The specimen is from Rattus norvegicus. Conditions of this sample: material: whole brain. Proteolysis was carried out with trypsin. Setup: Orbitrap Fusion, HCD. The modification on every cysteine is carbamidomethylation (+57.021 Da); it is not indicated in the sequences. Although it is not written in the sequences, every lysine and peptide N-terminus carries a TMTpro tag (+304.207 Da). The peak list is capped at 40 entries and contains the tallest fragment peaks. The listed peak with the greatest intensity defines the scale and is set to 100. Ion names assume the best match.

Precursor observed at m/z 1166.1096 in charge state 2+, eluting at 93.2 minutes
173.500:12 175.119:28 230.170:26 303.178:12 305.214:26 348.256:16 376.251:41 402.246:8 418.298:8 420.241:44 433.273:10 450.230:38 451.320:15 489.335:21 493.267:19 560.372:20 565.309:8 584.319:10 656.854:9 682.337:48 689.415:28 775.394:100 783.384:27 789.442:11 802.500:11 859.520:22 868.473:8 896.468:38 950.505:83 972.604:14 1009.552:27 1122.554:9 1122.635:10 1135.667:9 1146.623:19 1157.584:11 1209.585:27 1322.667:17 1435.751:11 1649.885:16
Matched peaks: 175.12 = y1 +R, 303.18 = y3 +GA, 402.25 = y4 +V, 565.31 = y5 +Y, 950.51 = y9, 1122.55 = y11 +GD, 1209.59 = y12 +S, 1322.67 = y13 +L, 1435.75 = y14 +L, 1649.89 = y16 +TL, 420.24 = b1 +D, 682.34 = b3 +FD, 783.38 = b4 +T, 896.47 = b5 +L, 1009.55 = b6 +L, 1122.64 = b7 +L, 868.47 = a5, 305.21 = cleaved tag
Candidates:
1. DFDTLLLSGDGNTLYVGAR: 99%
Precursor mass error: -1.4 ppm
Share of listed intensity explained: 49%
Bonds covered: 12 of 18
Protein match: Semaphorin-4A (Sema4a, A6J676)
Taxon: Rattus norvegicus
Precursor neutral mass: 2330.205 Da
Residues the ladder does not order: F2-D3, G9-D10, G11-L14, G17-A18